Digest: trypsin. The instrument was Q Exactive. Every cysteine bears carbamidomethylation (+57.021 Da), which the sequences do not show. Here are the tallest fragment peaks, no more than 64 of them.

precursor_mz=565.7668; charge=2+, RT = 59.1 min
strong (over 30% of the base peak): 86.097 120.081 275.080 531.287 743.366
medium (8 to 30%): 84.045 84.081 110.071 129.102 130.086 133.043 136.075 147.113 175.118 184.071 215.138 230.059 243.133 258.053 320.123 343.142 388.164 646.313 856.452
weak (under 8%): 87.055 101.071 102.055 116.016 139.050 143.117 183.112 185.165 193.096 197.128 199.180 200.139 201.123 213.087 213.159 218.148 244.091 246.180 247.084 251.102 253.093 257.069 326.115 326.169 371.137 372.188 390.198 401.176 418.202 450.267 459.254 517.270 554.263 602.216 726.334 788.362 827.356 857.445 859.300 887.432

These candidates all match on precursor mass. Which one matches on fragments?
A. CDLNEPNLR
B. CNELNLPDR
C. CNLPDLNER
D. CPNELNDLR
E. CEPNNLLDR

C; CNLPDLNER. For the b and y ions, the match counts are 1 for A, 3 for B, 9 for C, 2 for D and 1 for E.

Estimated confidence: near certain, 99%
Marked peaks:
mz,ion
175.12,y1
418.20,y3
531.29,y4
646.31,y5
743.37,y6
372.19,y6^2
856.45,y7
275.08,b2
388.16,b3
401.18,y3-NH3
726.33,y6-NH3
257.07,b2-H2O
258.05,b2-NH3
371.14,b3-NH3
133.04,a1
247.08,a2
213.09,internal PD
244.09,internal NE
326.17,internal LPD
84.05,Imm-E-H2O
86.10,Imm-L/I
87.06,Imm-N
102.06,Imm-E